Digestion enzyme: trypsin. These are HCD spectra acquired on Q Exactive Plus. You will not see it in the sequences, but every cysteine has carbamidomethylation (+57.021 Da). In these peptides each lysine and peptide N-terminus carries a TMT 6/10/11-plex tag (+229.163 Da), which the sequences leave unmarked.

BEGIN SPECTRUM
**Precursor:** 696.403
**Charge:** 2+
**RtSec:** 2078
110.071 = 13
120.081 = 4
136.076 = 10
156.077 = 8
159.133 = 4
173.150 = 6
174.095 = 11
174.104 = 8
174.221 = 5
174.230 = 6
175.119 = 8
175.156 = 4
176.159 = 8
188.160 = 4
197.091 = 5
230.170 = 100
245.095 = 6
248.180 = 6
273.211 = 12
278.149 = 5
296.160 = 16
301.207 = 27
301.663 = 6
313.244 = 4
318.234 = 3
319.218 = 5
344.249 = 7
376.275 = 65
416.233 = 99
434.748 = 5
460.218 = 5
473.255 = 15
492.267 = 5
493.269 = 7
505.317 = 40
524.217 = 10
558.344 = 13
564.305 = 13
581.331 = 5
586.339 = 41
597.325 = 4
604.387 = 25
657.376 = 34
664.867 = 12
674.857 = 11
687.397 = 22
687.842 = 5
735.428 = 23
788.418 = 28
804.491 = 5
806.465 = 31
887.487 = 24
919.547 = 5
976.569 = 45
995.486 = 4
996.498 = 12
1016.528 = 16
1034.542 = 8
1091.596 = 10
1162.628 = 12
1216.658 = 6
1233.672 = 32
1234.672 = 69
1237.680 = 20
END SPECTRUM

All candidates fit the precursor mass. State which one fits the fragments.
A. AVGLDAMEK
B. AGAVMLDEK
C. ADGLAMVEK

(C)
Counting the matched b and y ions gives 6 for A, 6 for B and 16 for C.

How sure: 99%
Ion assignments:
mz,ion
230.170,cleaved tag
273.211,a1
301.207,b1
376.275,y1
416.233,b2
473.255,b3
505.317,y2
558.344,a4
586.339,b4
604.387,y3
657.376,b5
687.397,prec-H2O++
735.428,y4
788.418,b6
806.465,y5
887.487,b7
919.547,y6
976.569,y7
1016.528,b8
1091.596,y8